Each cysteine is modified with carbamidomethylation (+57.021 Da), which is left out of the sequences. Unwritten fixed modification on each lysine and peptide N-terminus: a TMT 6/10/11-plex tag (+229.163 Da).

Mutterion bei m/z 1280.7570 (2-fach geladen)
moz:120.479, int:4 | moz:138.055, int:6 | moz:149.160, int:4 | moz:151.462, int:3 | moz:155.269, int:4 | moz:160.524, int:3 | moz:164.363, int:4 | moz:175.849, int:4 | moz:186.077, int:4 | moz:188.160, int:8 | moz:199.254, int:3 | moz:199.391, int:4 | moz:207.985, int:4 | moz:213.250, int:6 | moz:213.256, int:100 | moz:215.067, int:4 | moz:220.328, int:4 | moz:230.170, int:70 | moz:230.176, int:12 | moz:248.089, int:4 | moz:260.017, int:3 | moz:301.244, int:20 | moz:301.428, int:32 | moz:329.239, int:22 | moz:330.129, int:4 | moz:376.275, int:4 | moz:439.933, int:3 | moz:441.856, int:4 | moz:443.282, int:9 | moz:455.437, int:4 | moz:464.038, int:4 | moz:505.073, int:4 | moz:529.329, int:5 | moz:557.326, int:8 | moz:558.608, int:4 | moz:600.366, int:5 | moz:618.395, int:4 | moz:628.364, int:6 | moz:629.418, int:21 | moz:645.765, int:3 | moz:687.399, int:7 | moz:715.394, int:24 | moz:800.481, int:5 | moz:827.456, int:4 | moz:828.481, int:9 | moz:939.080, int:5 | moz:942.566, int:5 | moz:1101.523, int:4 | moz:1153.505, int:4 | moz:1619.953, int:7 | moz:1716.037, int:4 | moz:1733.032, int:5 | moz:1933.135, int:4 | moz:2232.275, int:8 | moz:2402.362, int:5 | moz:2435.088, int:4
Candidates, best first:
#1 VNNASLIGLGYTQ[+0.9840]TLRPGVK 0.75
#2 something else 0.25
Peak assignments: 230.170 tag ion, 301.244 a1, 329.239 b1, 376.275 y1, 443.282 b2, 529.329 a3, 557.326 b3, 600.366 a4, 628.364 b4, 629.418 y4, 687.399 a5, 715.394 b5, 800.481 a6, 828.481 b6, 1619.953 y13, 1733.032 y14, 1933.135 y16, 2232.275 y19

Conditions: Sample origin: Mus musculus. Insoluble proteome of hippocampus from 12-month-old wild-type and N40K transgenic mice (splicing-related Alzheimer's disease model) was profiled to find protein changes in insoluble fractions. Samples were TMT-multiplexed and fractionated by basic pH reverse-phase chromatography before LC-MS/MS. Experimental condition: run type: fraction series; material: hippocampus; time: 12 months of age; extract: RIPA-insoluble fraction (8 M urea, 2% SDS); tmt mix: wild type and N40K transgenic; fraction: 34. Digested with trypsin. Fragmentation was carried out by HCD, with Q Exactive HF as the instrument.